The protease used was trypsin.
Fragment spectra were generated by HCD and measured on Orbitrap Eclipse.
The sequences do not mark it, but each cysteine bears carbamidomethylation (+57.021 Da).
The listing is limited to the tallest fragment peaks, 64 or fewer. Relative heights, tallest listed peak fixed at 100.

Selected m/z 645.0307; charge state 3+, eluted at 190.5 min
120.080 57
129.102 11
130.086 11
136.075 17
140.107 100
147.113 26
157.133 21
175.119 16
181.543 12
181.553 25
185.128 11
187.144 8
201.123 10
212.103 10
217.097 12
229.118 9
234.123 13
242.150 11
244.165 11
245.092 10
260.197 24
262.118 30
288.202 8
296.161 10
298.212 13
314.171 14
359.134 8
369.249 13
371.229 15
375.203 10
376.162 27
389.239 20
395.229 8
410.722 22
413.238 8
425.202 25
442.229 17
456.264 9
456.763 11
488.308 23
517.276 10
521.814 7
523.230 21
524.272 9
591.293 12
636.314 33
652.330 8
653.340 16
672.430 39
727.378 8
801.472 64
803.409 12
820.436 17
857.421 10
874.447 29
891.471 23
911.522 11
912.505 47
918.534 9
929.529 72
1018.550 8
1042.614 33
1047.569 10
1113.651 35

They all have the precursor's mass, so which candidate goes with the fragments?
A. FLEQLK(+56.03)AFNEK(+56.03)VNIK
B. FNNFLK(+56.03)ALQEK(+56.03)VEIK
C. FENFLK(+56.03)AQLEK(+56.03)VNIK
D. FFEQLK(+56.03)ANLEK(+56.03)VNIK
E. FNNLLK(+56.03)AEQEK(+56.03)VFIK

The answer is FNNFLK(+56.03)ALQEK(+56.03)VEIK, option B.

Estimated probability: 90%
Fragment matches: 120.08: F immonium, 129.10: y(1)-H2O, 130.09: y(1)-NH3, 147.11: y(1), 157.13: int. AL-CO, 185.13: int. AL, 201.12: int. VE-CO, 229.12: int. VE, 234.12: a(2), 242.15: int. LQ, 245.09: b(2)-NH3, 260.20: y(2), 262.12: b(2), 296.16: int. EK(+56.03)-H2O, 298.21: int. LK(+56.03), 314.17: int. EK(+56.03), 359.13: b(3)-NH3, 369.25: int. LK(+56.03)A, 371.23: y(3)-H2O, 375.20: int. NFL, 376.16: b(3), 389.24: y(3), 395.23: int. EK(+56.03)V-H2O, 410.72: b(6) 2+, 413.24: int. EK(+56.03)V, 442.23: int. QEK(+56.03), 456.26: y(7)-H2O 2+, 488.31: y(4), 521.81: y(8) 2+, 523.23: b(4), 636.31: b(5), 672.43: y(5), 801.47: y(6), 803.41: b(6)-NH3, 820.44: b(6), 874.45: b(7)-NH3, 891.47: b(7), 911.52: y(7)-H2O, 912.51: y(7)-NH3, 929.53: y(7), 1042.61: y(8), 1113.65: y(9)